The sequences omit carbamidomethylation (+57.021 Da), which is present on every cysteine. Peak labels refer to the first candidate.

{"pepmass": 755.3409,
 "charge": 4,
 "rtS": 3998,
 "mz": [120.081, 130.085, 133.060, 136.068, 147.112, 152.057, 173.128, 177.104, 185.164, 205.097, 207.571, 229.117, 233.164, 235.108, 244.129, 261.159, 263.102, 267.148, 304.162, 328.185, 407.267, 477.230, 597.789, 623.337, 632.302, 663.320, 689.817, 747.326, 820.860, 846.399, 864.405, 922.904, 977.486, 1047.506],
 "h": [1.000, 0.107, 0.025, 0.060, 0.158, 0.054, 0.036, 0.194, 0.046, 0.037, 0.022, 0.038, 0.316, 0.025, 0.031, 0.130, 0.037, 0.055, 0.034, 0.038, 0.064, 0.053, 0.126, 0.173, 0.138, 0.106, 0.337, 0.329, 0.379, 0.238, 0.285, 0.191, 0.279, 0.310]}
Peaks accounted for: [(147.112, "y1 +K"), (407.267, "y3 +FL"), (623.337, "y5 +SE"), (1047.506, "y9"), (597.789, "y10²⁺ +F"), (261.159, "b2 +FI"), (864.405, "b8"), (977.486, "b9 +I"), (130.085, "y1-NH3"), (632.302, "y11-H3PO4²⁺"), (689.817, "y12-H3PO4²⁺"), (747.326, "y13-H3PO4²⁺"), (820.860, "y14-H3PO4²⁺"), (922.904, "y16-H3PO4²⁺"), (846.399, "b8-H2O"), (233.164, "a2"), (205.097, "int(GF)"), (235.108, "int(FS)"), (244.129, "int(DK)"), (263.102, "int(FD)"), (304.162, "int(VGF)"), (477.230, "int(SEFL)"), (120.081, "imm F")]
Potential peptides:
1. FISDKDASIVGFFDDS(ph)FSEAHSEFLK	0.95
Modifications: phosphorylation on S16; Formula: C135H193N30O47P; Calculated mass: 3017.3372 Da; Mass error: -0.9 ppm; Backbone bonds with an ion: 8 of 25; Protein: Protein disulfide-isomerase A3 (PDIA3, P30101); Organism: Homo sapiens

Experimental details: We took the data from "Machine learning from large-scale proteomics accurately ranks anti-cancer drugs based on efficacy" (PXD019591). Sample species: Homo sapiens. The sample: material: cancer cell line. enzyme=trypsin. The mass spectrometer was Q Exactive Plus.